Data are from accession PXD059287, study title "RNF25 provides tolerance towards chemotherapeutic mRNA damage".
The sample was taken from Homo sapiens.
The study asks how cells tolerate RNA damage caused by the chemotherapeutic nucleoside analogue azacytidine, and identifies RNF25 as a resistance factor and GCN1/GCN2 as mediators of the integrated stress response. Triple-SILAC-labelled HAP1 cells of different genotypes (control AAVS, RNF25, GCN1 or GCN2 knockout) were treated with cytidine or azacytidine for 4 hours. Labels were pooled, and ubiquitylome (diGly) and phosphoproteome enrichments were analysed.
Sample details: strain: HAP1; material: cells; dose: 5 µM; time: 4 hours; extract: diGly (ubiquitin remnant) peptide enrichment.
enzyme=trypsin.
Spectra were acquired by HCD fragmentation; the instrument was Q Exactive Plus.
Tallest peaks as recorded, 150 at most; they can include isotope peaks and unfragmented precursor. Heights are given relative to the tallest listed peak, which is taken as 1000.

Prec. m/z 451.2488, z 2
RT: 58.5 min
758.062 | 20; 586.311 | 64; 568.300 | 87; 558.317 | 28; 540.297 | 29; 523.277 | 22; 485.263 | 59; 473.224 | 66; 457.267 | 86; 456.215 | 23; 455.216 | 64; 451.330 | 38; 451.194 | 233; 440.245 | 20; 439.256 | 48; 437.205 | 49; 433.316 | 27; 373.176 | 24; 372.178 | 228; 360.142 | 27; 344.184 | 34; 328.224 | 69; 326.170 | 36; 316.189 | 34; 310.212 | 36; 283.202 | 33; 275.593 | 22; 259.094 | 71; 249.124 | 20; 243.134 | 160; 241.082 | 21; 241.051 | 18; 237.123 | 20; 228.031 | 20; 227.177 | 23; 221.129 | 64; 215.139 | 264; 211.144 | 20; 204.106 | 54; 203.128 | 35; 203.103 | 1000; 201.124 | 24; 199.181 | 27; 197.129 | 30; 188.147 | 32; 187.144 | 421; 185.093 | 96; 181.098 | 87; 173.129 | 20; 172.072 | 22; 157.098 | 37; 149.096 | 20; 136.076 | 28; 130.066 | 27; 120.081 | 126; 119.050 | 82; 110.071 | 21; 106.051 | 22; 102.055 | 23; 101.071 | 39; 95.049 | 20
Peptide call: TLIEELPS (firm, 99%)
PTMs: none
Formula: C40H68N8O15
Precursor mass error: +2.9 ppm
Share of listed intensity explained: 67%
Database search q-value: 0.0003
Protein: Zinc finger HIT domain-containing protein 2 (ZNHIT2, Q9UHR6)
Protein positions: 396-403
Order not shown by the fragments: T1-L2
What each peak is: 106.051 = y1; 203.103 = y2; 316.189 = y3; 215.139 = b2; 328.224 = b3; 457.267 = b4; 586.311 = b5; 185.093 = y2-H2O; 197.129 = b2-H2O; 310.212 = b3-H2O; 439.256 = b4-H2O; 568.300 = b5-H2O; 187.144 = a2; 558.317 = a5; 199.181 = internal LI-CO; 211.144 = internal LP; 227.177 = internal LI; 241.082 = internal EE-H2O; 243.134 = internal IE; 259.094 = internal EE; 372.178 = internal IEE; 485.263 = internal LIEE; 102.055 = Imm-E; 188.147 = a2 isotope; 204.106 = y2 isotope